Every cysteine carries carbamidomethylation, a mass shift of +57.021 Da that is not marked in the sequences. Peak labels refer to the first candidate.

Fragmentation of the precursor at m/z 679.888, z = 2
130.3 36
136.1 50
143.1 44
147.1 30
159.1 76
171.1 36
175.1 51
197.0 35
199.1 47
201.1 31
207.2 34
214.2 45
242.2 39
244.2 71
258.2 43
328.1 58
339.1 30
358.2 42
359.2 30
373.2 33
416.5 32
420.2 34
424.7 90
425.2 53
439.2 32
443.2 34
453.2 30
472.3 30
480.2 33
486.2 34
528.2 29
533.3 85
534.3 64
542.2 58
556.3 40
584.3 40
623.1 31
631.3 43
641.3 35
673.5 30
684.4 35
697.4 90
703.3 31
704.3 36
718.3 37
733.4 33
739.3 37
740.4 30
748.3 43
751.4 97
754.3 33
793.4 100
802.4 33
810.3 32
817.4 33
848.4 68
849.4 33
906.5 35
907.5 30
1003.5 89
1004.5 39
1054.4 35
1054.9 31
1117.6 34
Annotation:
y1: 147.1
y4: 420.2
y5: 533.3
y7: 793.4
y8: 906.5
y9: 1003.5
y10: 1117.6
b2: 143.1
b3: 242.2
b5: 453.2
b4-NH3: 339.1
a3: 214.2
y9 13C: 1004.5
Best hit: AAVNPIFILSGEK 0.99
Modified residues: none | Elemental formula: C63H103N15O18 | Bond coverage: 8 of 12 | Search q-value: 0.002 | Source protein: tRNA (guanine(46)-N(7))-methyltransferase (Tery_1288, Q116F5) | Protein positions: 186-198 | Order taken from the database: F7-I8, S10-E12

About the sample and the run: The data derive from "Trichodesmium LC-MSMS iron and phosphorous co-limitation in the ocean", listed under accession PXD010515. Organism: Trichodesmium erythraeum IMS101. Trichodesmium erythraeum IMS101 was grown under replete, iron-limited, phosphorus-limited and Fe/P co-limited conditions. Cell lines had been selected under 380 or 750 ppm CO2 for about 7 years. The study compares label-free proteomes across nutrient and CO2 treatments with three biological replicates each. The proteins had been digested by trypsin. Measurements were performed with Orbitrap Fusion as the instrument. Fragment masses are of low resolution, good to about 0.5 m/z.